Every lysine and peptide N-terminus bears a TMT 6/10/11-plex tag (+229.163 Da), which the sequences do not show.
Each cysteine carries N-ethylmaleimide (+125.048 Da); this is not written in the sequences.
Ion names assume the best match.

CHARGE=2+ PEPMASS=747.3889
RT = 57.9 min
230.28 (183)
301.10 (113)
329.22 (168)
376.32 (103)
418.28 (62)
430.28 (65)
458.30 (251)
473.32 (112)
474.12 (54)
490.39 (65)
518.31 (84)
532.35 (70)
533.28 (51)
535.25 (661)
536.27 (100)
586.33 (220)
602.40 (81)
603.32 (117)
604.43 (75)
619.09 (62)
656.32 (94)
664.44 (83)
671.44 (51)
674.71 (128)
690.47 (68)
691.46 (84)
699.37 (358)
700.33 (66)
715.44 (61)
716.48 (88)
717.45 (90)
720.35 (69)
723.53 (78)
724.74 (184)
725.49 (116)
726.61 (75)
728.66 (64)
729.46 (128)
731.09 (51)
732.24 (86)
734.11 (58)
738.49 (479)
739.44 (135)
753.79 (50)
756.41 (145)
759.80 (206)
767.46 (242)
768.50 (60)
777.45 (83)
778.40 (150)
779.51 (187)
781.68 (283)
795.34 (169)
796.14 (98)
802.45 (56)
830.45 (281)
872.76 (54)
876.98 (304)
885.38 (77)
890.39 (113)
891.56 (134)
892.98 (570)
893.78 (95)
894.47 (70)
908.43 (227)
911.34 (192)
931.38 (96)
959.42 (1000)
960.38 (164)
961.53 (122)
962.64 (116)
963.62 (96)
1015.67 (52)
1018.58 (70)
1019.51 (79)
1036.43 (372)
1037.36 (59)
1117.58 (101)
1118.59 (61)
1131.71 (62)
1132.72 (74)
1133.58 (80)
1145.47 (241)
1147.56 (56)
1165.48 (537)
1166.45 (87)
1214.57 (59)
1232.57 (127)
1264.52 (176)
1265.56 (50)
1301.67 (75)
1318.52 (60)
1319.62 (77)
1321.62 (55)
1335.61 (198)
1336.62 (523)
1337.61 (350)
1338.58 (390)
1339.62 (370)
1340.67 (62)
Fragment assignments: 329.22 b1, 430.28 a2, 458.30 b2, 535.25 y4, 536.27 y4+i, 586.33 b3, 671.44 a4, 699.37 b4, 700.33 b4+i, 738.49 p-H2O^2, 795.34 y6, 802.45 a5, 830.45 b5, 890.39 y7-H2O, 908.43 y7, 959.42 b6, 960.38 b6+i, 1018.58 y8-H2O, 1019.51 y8-NH3, 1036.43 y8, 1037.36 y8+i, 1117.58 a7, 1145.47 b7, 1147.56 y9-H2O, 1165.48 y9, 1166.45 y9+i, 1214.57 b8-H2O, 1232.57 b8, 1301.67 b9-H2O, 1319.62 b9
Candidates, best first:
1. VEQLMEWSSR - secure
Formula: C62[13C]4H105N16[15N]O20S | Bonds covered: 9 of 9 | Species: Mus musculus | Observed mass: 1492.763 Da

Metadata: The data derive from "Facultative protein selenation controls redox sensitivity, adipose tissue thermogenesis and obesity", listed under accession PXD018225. Sample from Mus musculus. Peptides were produced with trypsin as the protease. Acquisition: CID on LTQ Orbitrap Velos. MS2 resolution: low (0.5 m/z tolerance).